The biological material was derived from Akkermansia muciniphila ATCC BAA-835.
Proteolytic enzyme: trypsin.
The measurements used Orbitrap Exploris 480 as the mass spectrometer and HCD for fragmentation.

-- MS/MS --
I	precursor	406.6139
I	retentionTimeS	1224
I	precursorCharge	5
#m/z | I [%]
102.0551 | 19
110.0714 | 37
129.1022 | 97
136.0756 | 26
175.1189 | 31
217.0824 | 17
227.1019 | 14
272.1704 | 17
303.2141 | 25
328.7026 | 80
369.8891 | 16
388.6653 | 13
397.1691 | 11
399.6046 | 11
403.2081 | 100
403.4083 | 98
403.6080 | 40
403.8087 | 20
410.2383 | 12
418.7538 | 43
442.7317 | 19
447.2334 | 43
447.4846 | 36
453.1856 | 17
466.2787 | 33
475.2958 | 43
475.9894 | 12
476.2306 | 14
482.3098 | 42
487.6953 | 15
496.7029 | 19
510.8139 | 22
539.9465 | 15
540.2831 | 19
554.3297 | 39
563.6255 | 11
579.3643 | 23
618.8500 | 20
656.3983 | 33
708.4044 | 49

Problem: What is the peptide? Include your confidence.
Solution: KDPAHDEESALKEIYKR 0.99

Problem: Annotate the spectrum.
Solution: 175.1189 -> y1, 303.2141 -> y2, 466.2787 -> y3, 579.3643 -> y4, 708.4044 -> y5, 418.7538 -> y6 2+, 475.2958 -> y7 2+, 510.8139 -> y8 2+, 554.3297 -> y9 2+, 369.8891 -> y9 3+, 618.8500 -> y10 2+, 539.9465 -> y13 3+, 563.6255 -> y14 3+, 410.2383 -> y6-NH3 2+, 227.1019 -> b2-NH3, 388.6653 -> b7-NH3 2+, 453.1856 -> b8-NH3 2+, 496.7029 -> b9-NH3 2+, 403.2081 -> precursor-NH3 5+, 217.0824 -> int(ES), 102.0551 -> imm E, 110.0714 -> imm H, 136.0756 -> imm Y, 403.4083 -> precursor-NH3 5+ M+1, 403.6080 -> precursor-NH3 5+ M+2, 403.8087 -> precursor-NH3 5+ M+3, 540.2831 -> y13 3+ M+1

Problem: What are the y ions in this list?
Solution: y1, y2, y3, y4, y5, y6, y7, y8, y9, y10, y13 and y14.

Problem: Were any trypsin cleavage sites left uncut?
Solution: 3; cleavage was missed after K1, K12 and K16.